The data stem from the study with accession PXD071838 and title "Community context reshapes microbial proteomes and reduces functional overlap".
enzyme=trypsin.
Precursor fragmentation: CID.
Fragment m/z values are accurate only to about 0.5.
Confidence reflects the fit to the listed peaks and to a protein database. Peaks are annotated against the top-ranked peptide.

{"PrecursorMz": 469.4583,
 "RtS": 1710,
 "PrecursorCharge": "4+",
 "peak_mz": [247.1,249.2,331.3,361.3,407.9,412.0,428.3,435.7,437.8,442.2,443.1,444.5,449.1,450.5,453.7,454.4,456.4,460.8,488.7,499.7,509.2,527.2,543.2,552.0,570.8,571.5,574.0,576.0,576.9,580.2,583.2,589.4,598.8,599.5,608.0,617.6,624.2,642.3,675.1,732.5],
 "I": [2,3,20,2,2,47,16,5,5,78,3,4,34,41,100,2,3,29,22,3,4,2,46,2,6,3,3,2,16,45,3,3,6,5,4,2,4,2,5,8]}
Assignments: y_3+ (361.3), y_5++ (331.3), y_11++ (675.1), y_11+++ (450.5), y_12++ (732.5), y_12+++ (488.7), b_2+ (249.2), b_4+ (527.2), b_5+ (642.3), b_4-H2O+ (509.2), b_5-H2O+ (624.2), b_3+ or y_10+++ (412.0), b_9++ or y_13+++ (543.2), y_14+++ or b_14+++ (576.9)
Sequence: M[+15.9949]TYDDGEKEEYHLTK
Match confidence: high
Elemental formula: C80H119N19O31S; Intensity explained: 38%; Cleavages seen: 6 of 14; Observed mass: 1873.804 Da